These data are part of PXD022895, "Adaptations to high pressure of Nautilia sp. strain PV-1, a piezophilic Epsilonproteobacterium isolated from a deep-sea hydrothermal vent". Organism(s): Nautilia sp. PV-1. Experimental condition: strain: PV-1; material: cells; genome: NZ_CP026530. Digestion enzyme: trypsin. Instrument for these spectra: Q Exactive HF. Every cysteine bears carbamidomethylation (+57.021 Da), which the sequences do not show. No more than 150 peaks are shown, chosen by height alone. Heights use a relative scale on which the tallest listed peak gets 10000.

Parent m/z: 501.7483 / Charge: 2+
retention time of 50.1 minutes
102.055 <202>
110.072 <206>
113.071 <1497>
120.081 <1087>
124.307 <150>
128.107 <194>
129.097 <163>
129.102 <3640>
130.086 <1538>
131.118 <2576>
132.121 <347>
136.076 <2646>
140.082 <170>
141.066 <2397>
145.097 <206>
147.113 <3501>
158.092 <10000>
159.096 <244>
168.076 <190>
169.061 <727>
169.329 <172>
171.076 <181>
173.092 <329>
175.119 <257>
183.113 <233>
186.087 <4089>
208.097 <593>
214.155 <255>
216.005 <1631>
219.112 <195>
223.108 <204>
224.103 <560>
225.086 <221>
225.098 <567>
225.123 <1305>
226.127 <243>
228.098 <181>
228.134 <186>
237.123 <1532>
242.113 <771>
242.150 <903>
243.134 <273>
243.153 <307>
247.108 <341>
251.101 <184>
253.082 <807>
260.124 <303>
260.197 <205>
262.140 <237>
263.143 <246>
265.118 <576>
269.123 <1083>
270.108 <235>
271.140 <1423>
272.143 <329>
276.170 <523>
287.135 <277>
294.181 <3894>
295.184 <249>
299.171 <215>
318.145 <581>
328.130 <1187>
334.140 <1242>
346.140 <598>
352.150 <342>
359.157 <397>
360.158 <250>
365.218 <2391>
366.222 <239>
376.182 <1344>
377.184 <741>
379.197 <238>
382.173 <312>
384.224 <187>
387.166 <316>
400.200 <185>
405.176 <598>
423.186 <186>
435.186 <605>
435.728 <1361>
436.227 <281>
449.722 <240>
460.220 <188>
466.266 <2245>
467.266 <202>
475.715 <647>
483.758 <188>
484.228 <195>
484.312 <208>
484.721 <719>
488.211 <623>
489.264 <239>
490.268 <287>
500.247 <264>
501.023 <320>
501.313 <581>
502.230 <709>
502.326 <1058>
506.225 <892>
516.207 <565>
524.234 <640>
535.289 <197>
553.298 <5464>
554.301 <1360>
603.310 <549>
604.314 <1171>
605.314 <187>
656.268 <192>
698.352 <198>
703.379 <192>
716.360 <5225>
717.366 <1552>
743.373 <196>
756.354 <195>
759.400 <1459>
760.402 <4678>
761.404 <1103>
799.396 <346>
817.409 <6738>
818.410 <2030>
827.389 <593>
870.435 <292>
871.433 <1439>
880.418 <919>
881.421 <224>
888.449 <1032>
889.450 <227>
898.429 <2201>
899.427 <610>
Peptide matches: {"NATYSTAFK": "almost certain, 99%"}
Mods: none
Molecular formula: C45H67N11O15
Calculated mass: 1001.4818 Da
Error: +0.2 ppm
Explained intensity: 58%
Bonds covered: 8 of 8
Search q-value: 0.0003
From protein: glutamate synthase (NADPH) (NAMH_1569, B9L6G9)
Order not fixed by the main ion series: none
Annotation: 147.11: y1, 294.18: y2, 365.22: y3, 466.27: y4, 553.30: y5, 716.36: y6, 817.41: y7, 888.45: y8, 186.09: b2, 287.14: b3, 129.10: y1-H2O, 130.09: y1-NH3, 276.17: y2-H2O, 225.12: y4-NH3 2+, 535.29: y5-H2O, 698.35: y6-H2O, 799.40: y7-H2O, 400.20: y7-H2O 2+, 870.44: y8-H2O, 168.08: b2-H2O, 169.06: b2-NH3, 269.12: b3-H2O, 270.11: b3-NH3, 158.09: a2, 145.10: internal AT-CO, 173.09: internal AT, 219.11: internal AF, 223.11: internal YS-CO, 237.12: internal TY-CO, 242.11: internal STA-H2O, 247.11: internal TY-H2O, 251.10: internal YS, 260.12: internal STA, 265.12: internal TY, 334.14: internal TYS-H2O, 352.15: internal TYS, 423.19: internal ATYS, 120.08: imm(F), 136.08: imm(Y), 159.10: a2 isotope, 295.18: y2 isotope, 366.22: y3 isotope, 467.27: y4 isotope, 554.30: y5 isotope, 717.37: y6 isotope, 818.41: y7 isotope, 889.45: y8 isotope